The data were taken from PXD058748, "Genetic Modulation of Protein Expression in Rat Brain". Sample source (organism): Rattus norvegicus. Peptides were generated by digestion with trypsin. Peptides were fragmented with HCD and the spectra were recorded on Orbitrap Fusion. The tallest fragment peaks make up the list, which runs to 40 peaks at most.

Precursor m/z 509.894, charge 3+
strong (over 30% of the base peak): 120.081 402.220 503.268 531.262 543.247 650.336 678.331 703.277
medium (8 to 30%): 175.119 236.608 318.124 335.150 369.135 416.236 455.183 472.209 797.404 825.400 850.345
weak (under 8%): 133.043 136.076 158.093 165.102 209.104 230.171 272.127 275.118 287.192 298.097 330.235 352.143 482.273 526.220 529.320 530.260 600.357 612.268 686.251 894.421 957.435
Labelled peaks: y1+ +R 175.119 | y2+ +C[Carbamidomethyl] 335.150 | y3+ +H 472.209 | y3++ 236.608 | y4+ +A 543.247 | y4++ 272.127 | y5+ +C[Carbamidomethyl] 703.277 | y5++ 352.143 | y6+ +F 850.345 | b1+ +[TMT6plex]-G 287.192 | b2+ +D 402.220 | b3+ +E 531.262 | b4+ +F 678.331 | b5+ +F 825.400 | y1-NH3+ 158.093 | y2-NH3+ 318.124 | y3-NH3+ 455.183 | y4-NH3+ 526.220 | y5-NH3+ 686.251 | a3+ 503.268 | a4+ 650.336 | a5+ 797.404 | internal AH 209.104 | internal HC[Carbamidomethyl] 298.097 | internal C[Carbamidomethyl]AH 369.135 | imm(F) 120.081 | imm(C(cam)) 133.043 | intact tag 230.171
Candidate: [TMT6plex]-GDEFFC[Carbamidomethyl]AHC[Carbamidomethyl]R (prob. 0.99)
Chemical formula: C62[13C]4H95N18[15N]O19S2
Theoretical neutral mass: 1526.6598 Da
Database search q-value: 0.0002
Protein match: HscB mitochondrial iron-sulfur cluster co-chaperone (Hscb, A0A8I6A2K9)
Protein positions: 52-61
Taxon: Rattus norvegicus
Precursor neutral mass: 1526.660 Da